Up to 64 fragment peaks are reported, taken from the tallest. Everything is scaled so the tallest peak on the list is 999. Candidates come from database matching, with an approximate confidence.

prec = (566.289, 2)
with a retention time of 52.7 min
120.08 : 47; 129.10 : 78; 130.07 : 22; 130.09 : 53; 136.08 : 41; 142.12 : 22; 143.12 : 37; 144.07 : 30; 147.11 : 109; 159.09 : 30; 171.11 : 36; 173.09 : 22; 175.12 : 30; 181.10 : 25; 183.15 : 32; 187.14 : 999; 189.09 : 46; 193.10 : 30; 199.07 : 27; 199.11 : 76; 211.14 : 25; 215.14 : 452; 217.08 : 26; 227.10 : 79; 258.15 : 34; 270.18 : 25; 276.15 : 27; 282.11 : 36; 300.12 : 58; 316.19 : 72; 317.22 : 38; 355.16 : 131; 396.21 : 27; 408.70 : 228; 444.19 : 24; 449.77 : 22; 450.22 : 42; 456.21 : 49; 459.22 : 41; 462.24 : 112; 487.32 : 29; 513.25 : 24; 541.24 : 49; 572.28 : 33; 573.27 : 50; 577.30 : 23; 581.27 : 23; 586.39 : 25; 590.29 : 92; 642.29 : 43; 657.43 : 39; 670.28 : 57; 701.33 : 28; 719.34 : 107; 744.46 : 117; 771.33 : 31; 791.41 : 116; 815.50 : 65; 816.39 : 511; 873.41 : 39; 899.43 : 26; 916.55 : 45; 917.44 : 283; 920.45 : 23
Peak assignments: 187.14 is a2+ | 816.39 is y6+ | 215.14 is b2+ | 917.44 is y7+ | 408.70 is y6++ | 355.16 is PEQ internal | 462.24 is y3+ | 147.11 is y1+ | 719.34 is y5+ | 590.29 is y4+ | 227.10 is PE internal | 129.10 is y1-H2O+ | 199.11 is TP internal | 316.19 is b3+ | 670.28 is PEQWE internal | 130.09 is y1-NH3+ | 573.27 is y4-NH3+ | 456.21 is TPEQ internal | 541.24 is PEQW internal | 450.22 is y7-H2O++ | 459.22 is y7++ | 171.11 is TP-CO internal | 258.15 is y2-H2O+ | 572.28 is y4-H2O+ | 159.09 is W immonium | 701.33 is y5-H2O+ | 276.15 is y2+ | 899.43 is y7-H2O+ | 181.10 is TP-H2O internal | 444.19 is EQW internal
Assignment: TLTPEQWEK, high
Modified residues: none
Calculated monoisotopic mass: 1130.5608 Da
Share of listed intensity explained: 75%
Backbone bonds with an ion: 7 of 8
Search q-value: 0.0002
Precursor neutral mass: 1130.563 Da
Order not fixed by the main ion series: T1-L2
Probable second peptide in the scan: DTTASAVAVGLK (2+), giving 217.08 is b2+ | 317.22 is y3+ | 487.32 is y5+ | 586.39 is y6+ | 657.43 is y7+ | 744.46 is y8+ | 815.50 is y9+ | 916.55 is y10+

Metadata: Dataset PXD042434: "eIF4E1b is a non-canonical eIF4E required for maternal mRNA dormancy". The analysed material came from Danio rerio. Protease for the digest: trypsin. Fragmentation | HCD.